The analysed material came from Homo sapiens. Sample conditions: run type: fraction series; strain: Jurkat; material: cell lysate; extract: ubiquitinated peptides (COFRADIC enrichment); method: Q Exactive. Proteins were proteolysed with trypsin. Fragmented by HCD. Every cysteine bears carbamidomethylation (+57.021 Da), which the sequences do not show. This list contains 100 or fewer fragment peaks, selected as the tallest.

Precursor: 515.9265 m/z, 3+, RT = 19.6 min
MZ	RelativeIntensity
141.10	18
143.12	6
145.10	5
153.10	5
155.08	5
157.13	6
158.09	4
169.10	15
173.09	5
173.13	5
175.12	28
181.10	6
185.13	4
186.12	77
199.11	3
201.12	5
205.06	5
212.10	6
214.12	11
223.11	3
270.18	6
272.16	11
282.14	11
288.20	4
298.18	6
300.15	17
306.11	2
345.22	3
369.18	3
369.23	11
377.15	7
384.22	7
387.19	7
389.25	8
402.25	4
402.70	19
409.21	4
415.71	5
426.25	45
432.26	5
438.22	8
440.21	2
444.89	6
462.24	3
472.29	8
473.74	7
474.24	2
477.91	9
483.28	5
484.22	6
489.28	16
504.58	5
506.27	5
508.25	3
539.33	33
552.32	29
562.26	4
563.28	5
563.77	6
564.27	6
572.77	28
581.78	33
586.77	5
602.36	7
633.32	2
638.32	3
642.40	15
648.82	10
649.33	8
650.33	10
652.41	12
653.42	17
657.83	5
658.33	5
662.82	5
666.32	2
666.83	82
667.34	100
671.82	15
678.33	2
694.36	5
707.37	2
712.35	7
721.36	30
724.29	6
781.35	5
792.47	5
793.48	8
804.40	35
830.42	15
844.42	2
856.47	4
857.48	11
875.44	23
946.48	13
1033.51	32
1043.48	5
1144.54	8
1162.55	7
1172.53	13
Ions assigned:
y(1) +R 175.12
y(2) +L 288.20
y(3) +T 389.25
y(4) +Y 552.32
y(5) +D 667.34
y(6) +H 804.40
y(6)^2+ 402.70
y(7) +A 875.44
y(7)^2+ 438.22
y(8) +A 946.48
y(8)^2+ 473.74
y(9) +S 1033.51
y(10) +E 1162.55
y(10)^2+ 581.78
y(11)^2+ +K[+42.0106] 666.83
y(11)^3+ 444.89
y(12)^3+ +V 477.91
b(2) +NV 214.12
b(3) +K[+42.0106] 384.22
y(1)-NH3 158.09
y(5)-H2O 649.33
y(9)-H2O^2+ 508.25
y(10)-H2O 1144.54
y(10)-H2O^2+ 572.77
y(11)-H2O^2+ 657.83
a(2) 186.12
int. VK[+42.0106] 270.18
int. K[+42.0106]E-CO 272.16
int. K[+42.0106]E-H2O 282.14
int. K[+42.0106]E 300.15
int. K[+42.0106]ES-H2O 369.18
int. K[+42.0106]ES 387.19
Imm-K(ac) 143.12
y(11)-H2O^2+ iso1 658.33
Candidate: NVK[+42.0106]ESAAHDYTLR (95%)
PTMs: acetylation on K3 | Theoretical neutral mass: 1544.7583 Da | Share of listed intensity explained: 56% | Cleavages seen: 12 of 12 | Protein match: Tyrosine-protein phosphatase non-receptor type 11 (PTPN11, Q06124) | Residues: 387-399 | Species: Homo sapiens | Observed mass: 1544.758 Da | Residues the ladder does not order: none